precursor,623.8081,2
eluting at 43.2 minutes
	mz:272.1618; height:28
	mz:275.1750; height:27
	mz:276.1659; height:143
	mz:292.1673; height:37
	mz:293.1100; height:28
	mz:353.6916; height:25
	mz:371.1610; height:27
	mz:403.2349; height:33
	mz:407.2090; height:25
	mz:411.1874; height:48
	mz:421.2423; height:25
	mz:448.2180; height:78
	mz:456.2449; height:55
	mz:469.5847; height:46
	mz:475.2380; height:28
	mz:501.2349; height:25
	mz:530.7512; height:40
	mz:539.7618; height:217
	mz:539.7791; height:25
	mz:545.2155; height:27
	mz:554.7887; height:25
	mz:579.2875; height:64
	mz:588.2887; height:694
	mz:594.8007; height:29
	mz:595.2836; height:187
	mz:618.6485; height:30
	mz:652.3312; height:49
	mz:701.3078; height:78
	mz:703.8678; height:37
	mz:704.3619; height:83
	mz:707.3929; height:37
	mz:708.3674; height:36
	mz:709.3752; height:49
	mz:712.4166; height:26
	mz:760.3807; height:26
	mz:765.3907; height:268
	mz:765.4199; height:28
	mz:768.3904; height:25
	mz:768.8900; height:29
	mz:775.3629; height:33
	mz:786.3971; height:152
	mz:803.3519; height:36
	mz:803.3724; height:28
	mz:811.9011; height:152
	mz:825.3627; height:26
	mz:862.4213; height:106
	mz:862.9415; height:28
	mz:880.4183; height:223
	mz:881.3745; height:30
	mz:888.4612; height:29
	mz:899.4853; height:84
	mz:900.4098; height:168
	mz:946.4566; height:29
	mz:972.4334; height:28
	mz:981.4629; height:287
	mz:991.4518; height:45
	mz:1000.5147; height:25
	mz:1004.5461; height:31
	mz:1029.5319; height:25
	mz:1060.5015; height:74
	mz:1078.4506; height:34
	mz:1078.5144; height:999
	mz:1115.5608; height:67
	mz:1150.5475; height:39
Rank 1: APPTDGLFGDTR (secure)
Mods: none; Molecular formula: C54H83N15O19; Share of listed intensity explained: 61%; Cleavages seen: 9 of 11; Measured neutral mass: 1245.602 Da; Residues the ladder does not order: G9-D10, T11-R12
Peak identities:
mz,ion
276.1659,y2
448.2180,y4
595.2836,y5
708.3674,y6
765.3907,y7
880.4183,y8
981.4629,y9
1078.5144,y10
539.7618,y10^2
588.2887,y11^2
652.3312,b7
1060.5015,y10-H2O
530.7512,y10-H2O^2
579.2875,y11-H2O^2
411.1874,int PPTD

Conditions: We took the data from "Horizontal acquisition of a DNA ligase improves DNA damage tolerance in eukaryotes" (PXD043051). Species of origin: Adineta vaga. Peptides were generated by digestion with trypsin. MS instrument: timsTOF Pro.